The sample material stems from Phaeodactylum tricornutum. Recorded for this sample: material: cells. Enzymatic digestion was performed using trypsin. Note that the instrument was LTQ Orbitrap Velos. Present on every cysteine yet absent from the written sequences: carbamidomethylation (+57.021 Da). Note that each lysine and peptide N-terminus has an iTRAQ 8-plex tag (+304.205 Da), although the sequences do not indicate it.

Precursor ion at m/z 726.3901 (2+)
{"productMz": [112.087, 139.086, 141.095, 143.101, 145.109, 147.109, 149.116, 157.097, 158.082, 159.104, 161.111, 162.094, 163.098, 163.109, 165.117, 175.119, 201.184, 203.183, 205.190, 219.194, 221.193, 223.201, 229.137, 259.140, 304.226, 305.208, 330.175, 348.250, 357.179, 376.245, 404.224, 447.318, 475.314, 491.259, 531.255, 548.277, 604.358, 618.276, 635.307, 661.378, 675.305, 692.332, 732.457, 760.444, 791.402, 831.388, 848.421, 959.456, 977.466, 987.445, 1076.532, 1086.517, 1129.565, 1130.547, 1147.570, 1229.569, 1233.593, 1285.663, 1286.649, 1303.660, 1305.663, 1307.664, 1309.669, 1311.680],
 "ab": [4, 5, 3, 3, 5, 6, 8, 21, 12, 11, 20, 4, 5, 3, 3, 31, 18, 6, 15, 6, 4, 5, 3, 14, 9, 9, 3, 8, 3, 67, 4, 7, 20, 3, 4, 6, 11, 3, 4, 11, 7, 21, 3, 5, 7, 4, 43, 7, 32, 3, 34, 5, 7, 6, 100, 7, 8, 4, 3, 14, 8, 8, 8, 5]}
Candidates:
1. AVEGVGSGSGATR - 0.99
PTMs: only the fixed ones; Molecular formula: C52[13C]7H102N19[15N]O22; Calculated mass: 1450.7683 Da; Error: -1.8 ppm; Share of listed intensity explained: 52%; Cleavages seen: 10 of 12; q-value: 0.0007; Protein match: Peptidyl-prolyl cis-trans isomerase (PHATRDRAFT_43152, B7FQT3); Protein's organism: Phaeodactylum tricornutum; Observed mass: 1450.766 Da
Explained peaks: y1 +R (175.119); y4 +GAT (404.224); y5 +S (491.259); y6 +G (548.277); y7 +S (635.307); y8 +G (692.332); y9 +V (791.402); y10 +G (848.421); y11 +E (977.466); y12 +V (1076.532); b1 +A (376.245); b2 +V (475.314); b3 +E (604.358); b4 +G (661.378); b5 +V (760.444); y2-NH3 (259.140); y3-NH3 (330.175); y6-NH3 (531.255); y7-NH3 (618.276); y8-NH3 (675.305); y10-NH3 (831.388); y11-H2O (959.456); a1 (348.250); a2 (447.318); a5 (732.457); internal GV (157.097); imm R-NH3 (112.087)